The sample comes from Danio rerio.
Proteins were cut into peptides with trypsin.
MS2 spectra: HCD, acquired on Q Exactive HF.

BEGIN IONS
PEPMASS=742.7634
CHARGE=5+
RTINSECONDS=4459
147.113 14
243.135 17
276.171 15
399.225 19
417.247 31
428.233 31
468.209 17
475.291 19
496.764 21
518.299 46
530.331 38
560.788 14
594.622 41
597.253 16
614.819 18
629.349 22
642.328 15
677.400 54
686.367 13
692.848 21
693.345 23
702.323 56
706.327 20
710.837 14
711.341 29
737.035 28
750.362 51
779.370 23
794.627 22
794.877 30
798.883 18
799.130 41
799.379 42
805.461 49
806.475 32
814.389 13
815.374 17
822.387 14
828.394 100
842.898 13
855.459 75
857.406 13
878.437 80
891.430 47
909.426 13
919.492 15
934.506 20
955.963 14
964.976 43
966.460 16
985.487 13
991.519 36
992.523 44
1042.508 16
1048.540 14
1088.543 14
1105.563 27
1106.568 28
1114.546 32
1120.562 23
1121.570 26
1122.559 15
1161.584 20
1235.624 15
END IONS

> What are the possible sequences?
FKLEPPTGDELPARDFDPGQDTYQHPPADGSALK
Estimated confidence: very strong
Alternative assignments: none in contention

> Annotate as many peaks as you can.
y1 at 147.113; int LE at 243.135; b2 at 276.171; y9(2+) at 428.233; int PPTGD at 468.209; y5 at 475.291; y10(2+) at 496.764; b4 at 518.299; y11(2+) at 560.788; y17(3+) at 594.622; int PPTGDE at 597.253; y12(2+) at 642.328; y13(2+) at 692.848; y13(2+) iso1 at 693.345; int PARDFD at 702.323; y14(2+) at 750.362; y15(2+) at 814.389; y23(3+) at 828.394; y16(2+) at 842.898; y9 at 855.459; y17(2+) at 891.430; b17-18(2+) at 955.963; b17(2+) at 964.976; y27(3+) at 966.460; y10 at 992.523; b10 at 1114.546

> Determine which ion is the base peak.
Ion: y23(3+). m/z: 828.394. Corresponds to the last 23 residues (PARDFDPGQDTYQHPPADGSALK), charge 3+.

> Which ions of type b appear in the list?
b2, b4, b10 and b17.